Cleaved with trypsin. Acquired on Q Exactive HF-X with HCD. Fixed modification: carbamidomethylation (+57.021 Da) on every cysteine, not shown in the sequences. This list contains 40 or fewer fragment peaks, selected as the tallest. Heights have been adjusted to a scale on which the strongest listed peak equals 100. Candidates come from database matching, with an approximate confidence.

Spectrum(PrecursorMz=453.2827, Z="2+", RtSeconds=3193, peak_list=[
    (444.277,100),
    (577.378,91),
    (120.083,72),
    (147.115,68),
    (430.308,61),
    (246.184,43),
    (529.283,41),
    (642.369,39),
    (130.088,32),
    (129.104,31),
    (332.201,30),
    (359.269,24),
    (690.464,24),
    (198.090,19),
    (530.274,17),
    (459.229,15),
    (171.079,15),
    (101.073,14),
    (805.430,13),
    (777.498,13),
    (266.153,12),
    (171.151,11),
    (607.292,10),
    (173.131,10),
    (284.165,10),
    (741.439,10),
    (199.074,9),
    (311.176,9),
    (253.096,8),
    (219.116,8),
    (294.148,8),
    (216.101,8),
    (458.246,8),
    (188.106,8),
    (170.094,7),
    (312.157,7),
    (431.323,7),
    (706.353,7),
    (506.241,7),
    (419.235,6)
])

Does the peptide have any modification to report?
Modifications to report: none.

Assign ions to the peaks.
a1 = 101.073 | F immonium = 120.083 | y1-H2O = 129.104 | y1-NH3 = 130.088 | y1 = 147.115 | a2 = 188.106 | b2-H2O = 198.090 | b2-NH3 = 199.074 | b2 = 216.101 | int. FA = 219.116 | y2 = 246.184 | b3-H2O = 311.176 | b3-NH3 = 312.157 | int. IFA = 332.201 | y3 = 359.269 | int. SIFA = 419.235 | y4 = 430.308 | precursor-H2O++ = 444.277 | b4-H2O = 458.246 | b4-NH3 = 459.229 | b5-H2O = 529.283 | b5-NH3 = 530.274 | y5 = 577.378 | b6-H2O = 642.369 | y6 = 690.464 | b7-H2O = 741.439 | y7 = 777.498

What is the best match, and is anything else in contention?
QSIFALVK
How sure: firm

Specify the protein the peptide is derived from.
Amino acid ABC transporter substrate-binding protein/permease (RAK27_02840, A0AAW9K1D5, Carnobacterium maltaromaticum), residues 263 to 270.